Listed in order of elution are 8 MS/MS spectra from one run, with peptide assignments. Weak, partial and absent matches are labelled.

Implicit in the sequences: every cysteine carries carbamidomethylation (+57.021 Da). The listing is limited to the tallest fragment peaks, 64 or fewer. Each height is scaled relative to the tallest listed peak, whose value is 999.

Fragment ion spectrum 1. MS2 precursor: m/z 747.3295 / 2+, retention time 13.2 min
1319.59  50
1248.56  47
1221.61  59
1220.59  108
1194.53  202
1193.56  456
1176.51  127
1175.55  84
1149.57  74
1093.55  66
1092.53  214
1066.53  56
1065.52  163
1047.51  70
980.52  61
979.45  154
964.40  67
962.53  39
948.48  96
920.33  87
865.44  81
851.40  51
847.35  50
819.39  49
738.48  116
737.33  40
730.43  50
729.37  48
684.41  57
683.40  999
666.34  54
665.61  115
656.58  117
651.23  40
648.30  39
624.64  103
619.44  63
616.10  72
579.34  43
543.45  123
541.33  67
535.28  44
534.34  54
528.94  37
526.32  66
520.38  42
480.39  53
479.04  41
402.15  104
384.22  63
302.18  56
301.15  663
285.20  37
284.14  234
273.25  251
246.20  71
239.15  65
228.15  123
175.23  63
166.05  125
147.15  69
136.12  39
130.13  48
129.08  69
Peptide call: no peptide assigned

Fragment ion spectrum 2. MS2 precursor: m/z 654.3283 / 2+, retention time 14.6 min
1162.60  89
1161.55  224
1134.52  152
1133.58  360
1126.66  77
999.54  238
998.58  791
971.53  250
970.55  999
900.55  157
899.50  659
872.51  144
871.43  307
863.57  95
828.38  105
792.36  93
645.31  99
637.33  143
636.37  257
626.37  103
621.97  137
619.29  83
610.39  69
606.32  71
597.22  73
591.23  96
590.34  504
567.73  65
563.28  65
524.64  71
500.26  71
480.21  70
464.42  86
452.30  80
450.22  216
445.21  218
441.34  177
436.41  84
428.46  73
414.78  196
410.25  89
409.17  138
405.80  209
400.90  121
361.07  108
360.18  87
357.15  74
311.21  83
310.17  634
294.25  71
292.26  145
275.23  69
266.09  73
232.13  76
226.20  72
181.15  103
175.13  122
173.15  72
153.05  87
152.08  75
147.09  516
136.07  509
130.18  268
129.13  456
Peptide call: ACGRPQGTAVYK - firm
Assigned peaks: {"y1-H2O": 129.13, "imm(Y)": 136.07, "y1": 147.09, "b2": 232.13, "y2-H2O": 292.26, "y2": 310.17, "y3": 409.17, "b8 2+": 414.78, "b4": 445.21, "b9 2+": 450.22, "y4": 480.21, "y5-H2O": 563.28, "y11 2+": 619.29, "parent-H2O 2+": 645.31, "b8": 828.38, "y8": 863.57, "b9": 899.50, "b9 isotope": 900.55, "b10": 998.58, "b10 isotope": 999.54, "b11": 1161.55, "b11 isotope": 1162.60}

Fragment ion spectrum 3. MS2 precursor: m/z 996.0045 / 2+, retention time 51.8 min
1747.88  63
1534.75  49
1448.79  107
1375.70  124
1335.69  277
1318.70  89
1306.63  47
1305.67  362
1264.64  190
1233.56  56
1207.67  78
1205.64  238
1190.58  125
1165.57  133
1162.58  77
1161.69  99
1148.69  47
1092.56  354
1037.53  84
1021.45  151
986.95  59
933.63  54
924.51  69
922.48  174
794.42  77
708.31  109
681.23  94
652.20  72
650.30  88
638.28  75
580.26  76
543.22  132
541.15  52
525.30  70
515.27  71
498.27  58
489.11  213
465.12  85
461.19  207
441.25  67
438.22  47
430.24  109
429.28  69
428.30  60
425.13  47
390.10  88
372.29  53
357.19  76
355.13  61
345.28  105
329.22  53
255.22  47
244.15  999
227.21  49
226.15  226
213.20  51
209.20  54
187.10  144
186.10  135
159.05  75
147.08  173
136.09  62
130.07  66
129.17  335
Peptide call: DAGEGLLAVQITDQEGKPK, carrying a sodium ion in place of a proton (+21.982 Da) at an undetermined site - good
Assigned peaks: {"y1-H2O": 129.17, "y1": 147.08, "a2": 159.05, "b2": 187.10, "y2-H2O or b3-H2O": 226.15, "y2": 244.15, "a4": 345.28, "b4-H2O": 355.13, "y3": 372.29, "y4": 429.28, "b5": 430.24, "a6": 515.27, "b6-H2O": 525.30, "b6": 543.22, "b7-H2O": 638.28, "y8": 924.51, "parent-H2O 2+": 986.95, "y9": 1037.53, "y10-NH3": 1148.69, "y10": 1165.57, "y11": 1264.64, "b13": 1305.67, "b13 isotope": 1306.63, "y12-NH3": 1318.70, "y12": 1335.69, "y13": 1448.79, "a15": 1534.75}

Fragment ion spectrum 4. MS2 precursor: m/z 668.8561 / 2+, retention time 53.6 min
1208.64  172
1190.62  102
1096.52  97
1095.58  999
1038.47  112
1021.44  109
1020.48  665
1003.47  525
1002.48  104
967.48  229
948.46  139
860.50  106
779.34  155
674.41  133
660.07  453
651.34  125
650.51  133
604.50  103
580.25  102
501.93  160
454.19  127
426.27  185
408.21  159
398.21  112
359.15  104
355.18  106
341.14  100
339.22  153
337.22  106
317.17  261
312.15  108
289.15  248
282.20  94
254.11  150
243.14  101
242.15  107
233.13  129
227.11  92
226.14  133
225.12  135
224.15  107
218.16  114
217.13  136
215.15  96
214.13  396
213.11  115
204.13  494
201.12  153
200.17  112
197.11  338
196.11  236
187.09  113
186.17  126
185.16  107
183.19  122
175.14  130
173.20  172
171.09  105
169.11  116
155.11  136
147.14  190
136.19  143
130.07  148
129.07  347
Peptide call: QLGGSVELVDIGK plus a sodium ion in place of a proton (+21.982 Da), site not determined - good
Assigned peaks: {"y1-H2O": 129.07, "y1": 147.14, "y2-H2O": 186.17, "y2": 204.13, "a2": 214.13, "b2-H2O": 224.15, "b2-NH3": 225.12, "b2": 242.15, "b3-NH3": 282.20, "y3": 317.17, "b4-NH3": 339.22, "y7 2+": 398.21, "b5-NH3": 426.27, "parent-H2O 2+": 660.07, "b10-H2O": 1002.48, "b10-NH3": 1003.47, "b10": 1020.48, "b10 isotope": 1021.44, "y10": 1038.47, "y11": 1095.58, "y11 isotope": 1096.52, "b12": 1190.62, "y12": 1208.64}

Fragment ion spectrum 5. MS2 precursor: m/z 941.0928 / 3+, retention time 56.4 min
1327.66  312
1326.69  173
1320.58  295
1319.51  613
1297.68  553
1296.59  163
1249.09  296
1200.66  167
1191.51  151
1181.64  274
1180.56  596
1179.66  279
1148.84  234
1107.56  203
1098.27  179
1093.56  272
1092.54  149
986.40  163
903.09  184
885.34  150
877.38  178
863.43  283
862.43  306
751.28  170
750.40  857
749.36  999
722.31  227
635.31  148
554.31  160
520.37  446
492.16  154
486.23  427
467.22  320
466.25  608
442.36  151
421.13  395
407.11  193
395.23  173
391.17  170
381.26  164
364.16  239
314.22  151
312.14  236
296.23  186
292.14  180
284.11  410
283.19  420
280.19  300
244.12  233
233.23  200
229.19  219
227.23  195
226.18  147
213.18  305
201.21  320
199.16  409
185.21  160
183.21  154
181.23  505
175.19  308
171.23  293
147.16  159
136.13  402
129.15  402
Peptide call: no confident match

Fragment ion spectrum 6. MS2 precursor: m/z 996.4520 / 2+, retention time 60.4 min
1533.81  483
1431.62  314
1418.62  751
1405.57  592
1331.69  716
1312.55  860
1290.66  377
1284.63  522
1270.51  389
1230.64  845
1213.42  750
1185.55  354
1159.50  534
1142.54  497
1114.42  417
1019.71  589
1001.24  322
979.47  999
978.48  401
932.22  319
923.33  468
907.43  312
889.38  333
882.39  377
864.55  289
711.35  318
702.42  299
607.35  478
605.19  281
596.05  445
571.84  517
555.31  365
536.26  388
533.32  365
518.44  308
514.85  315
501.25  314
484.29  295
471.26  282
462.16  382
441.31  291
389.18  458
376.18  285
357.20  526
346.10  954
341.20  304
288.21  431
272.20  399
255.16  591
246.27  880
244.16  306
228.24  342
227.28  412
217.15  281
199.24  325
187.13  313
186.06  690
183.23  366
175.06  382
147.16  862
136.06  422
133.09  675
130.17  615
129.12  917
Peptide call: ANCIDSTASAEAVFASEVK with a sodium ion in place of a proton (+21.982 Da); the site is not settled - good
Assigned peaks: {"y1-H2O": 129.12, "y1": 147.16, "b2": 186.06, "y2": 246.27, "b3": 346.10, "b4-H2O": 441.31, "y4": 484.29, "y9 2+": 501.25, "y5": 555.31, "y6": 702.42, "y9": 1001.24, "y11": 1159.50, "y12": 1230.64, "b13": 1290.66, "y13": 1331.69, "y14": 1418.62, "y15": 1533.81}

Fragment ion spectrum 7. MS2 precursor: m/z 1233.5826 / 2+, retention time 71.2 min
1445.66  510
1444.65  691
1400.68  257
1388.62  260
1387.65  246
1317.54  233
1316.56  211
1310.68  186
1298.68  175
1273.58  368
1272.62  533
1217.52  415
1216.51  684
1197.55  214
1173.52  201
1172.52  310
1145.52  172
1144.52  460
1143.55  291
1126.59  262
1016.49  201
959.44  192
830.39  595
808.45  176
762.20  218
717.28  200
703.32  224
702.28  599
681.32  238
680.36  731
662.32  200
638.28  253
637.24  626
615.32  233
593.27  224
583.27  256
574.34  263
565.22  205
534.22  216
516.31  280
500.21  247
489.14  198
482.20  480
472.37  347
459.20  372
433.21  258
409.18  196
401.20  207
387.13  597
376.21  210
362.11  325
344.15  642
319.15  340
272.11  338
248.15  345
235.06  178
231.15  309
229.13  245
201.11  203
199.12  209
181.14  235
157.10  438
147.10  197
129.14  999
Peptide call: GVDDLDFFIGDEAIEKPTYATK with a sodium ion in place of a proton (+21.982 Da); the site is not settled - good
Assigned peaks: {"a2 or y1-H2O": 129.14, "y1": 147.10, "b2": 157.10, "y2-NH3": 231.15, "y2": 248.15, "b3": 272.11, "y3": 319.15, "b4": 387.13, "y4": 482.20, "b5": 500.21, "y5-H2O": 565.22, "y5": 583.27, "b6": 615.32, "y11 2+": 637.24, "y6-H2O": 662.32, "y6": 680.36, "y6 isotope": 681.32, "b7": 762.20, "y7": 808.45, "y8": 959.44, "y10-NH3": 1126.59, "y10": 1143.55, "y11": 1272.62, "y11 isotope": 1273.58, "y12": 1387.65, "y12 isotope": 1388.62, "y13": 1444.65, "y13 isotope": 1445.66}

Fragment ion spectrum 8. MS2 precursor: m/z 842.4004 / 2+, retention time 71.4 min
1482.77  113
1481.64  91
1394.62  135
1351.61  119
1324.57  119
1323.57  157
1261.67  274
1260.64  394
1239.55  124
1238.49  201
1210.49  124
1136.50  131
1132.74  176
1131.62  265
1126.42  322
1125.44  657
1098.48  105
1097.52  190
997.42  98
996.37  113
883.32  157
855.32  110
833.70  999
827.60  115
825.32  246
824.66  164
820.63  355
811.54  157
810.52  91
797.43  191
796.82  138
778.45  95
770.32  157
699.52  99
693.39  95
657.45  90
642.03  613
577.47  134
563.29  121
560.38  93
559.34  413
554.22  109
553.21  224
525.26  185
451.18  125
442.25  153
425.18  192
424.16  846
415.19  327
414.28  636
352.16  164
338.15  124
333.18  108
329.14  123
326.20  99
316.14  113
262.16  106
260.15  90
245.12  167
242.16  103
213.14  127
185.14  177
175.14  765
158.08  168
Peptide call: GAGTDEGCLIEILASR plus a sodium ion in place of a proton (+21.982 Da), site not determined - good
Assigned peaks: {"a3 or y1-NH3": 158.08, "y1": 175.14, "y2-NH3": 245.12, "y2": 262.16, "y3-NH3": 316.14, "y3": 333.18, "b5": 424.16, "b5 isotope": 425.18, "a6": 525.26, "b6": 553.21, "b6 isotope": 554.22, "y5": 559.34, "y5 isotope": 560.38, "y12 2+": 699.52, "b8": 770.32, "y14 2+": 778.45, "parent-H2O 2+": 833.70, "a9": 855.32, "b9": 883.32, "b10": 996.37, "b11": 1125.44, "b11 isotope": 1126.42, "y10": 1131.62, "y10 isotope": 1132.74, "b12": 1238.49, "b12 isotope": 1239.55, "y11": 1260.64, "y11 isotope": 1261.67, "b13": 1351.61, "a14": 1394.62, "y13-NH3 or a15": 1481.64}

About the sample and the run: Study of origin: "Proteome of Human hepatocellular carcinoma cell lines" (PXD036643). Source species: Homo sapiens. The sample: run type: fraction series; strain: HCCLM3; material: cultured cells; health: hepatocellular carcinoma; medium: DMEM with 10% fetal bovine serum; extract: whole-cell lysate tryptic peptides, high-pH reversed-phase fractionated; fraction: 3. The peptides result from digestion with trypsin. Mass spectrometer: Q Exactive HF. Fragmentation method: HCD. Fragments were measured at unit resolution, so match them within 0.5 m/z.